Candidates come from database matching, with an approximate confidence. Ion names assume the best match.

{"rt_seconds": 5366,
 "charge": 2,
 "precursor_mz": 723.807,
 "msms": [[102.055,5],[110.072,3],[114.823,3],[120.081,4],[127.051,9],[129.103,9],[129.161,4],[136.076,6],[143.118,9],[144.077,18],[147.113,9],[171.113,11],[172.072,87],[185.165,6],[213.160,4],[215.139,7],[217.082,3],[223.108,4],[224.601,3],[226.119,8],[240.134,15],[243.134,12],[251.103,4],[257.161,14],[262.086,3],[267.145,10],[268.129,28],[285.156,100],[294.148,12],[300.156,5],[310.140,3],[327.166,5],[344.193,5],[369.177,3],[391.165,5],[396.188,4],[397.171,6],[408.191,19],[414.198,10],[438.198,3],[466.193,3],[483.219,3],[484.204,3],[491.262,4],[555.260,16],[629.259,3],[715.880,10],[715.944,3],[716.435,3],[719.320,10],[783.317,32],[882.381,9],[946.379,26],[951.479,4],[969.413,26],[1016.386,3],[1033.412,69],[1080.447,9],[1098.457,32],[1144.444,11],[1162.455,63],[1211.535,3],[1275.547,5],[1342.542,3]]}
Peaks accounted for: y1 +K 147.113, y2 +M(ox) 294.148, y3 +N 408.191, y4 +F 555.260, y5 +C(nem) 783.317, y6 +Y 946.379, y7 +S 1033.412, y8 +E 1162.455, y9 +L 1275.547, b2 +NG 172.072, b3 +L 285.156, b4 +E 414.198, y1-H2O 129.103, y3-CH4SO 344.193, y3-NH3 391.165, y4-CH4SO 491.262, y5-CH4SO 719.320, y6-CH4SO 882.381, y7-CH4SO 969.413, y7-NH3 1016.386, y8-CH4SO 1098.457, y8-H2O 1144.444, y9-CH4SO 1211.535, b3-H2O 267.145, b3-NH3 268.129, b4-H2O 396.188, b4-NH3 397.171, b5-H2O 483.219, b5-NH3 484.204, a2 144.077, a3 257.161, int. GL-CO 143.118, int. GL 171.113, int. LE-CO 215.139, int. ES 217.082, int. SY-CO 223.108, int. LE 243.134, int. SY 251.103, int. NM(ox) 262.086, int. GLE 300.156, imm. E 102.055, imm. F 120.081, imm. Y 136.076
Likeliest peptide: NGLESYC(nem)FNM(ox)K (99%)
Mods: N-ethylmaleimide on C7 and oxidation on M10
Calculated monoisotopic mass: 1445.5955 Da
Matched intensity: 87%
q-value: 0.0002
Source protein: Heat shock 70 kDa protein cognate 4 (Hsc70-4, P11147)
Taxon: Drosophila melanogaster
Neutral mass: 1445.599 Da

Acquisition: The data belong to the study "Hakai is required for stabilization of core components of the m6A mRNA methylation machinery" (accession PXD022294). The sample was sourced from Drosophila melanogaster. Recorded for this sample: strain: S2R+; material: cells; silac mix: Hakai knockdown (heavy) vs lacZ control knockdown (light), forward. The sample was digested using trypsin. Instrument = Q Exactive Plus; fragmentation = HCD.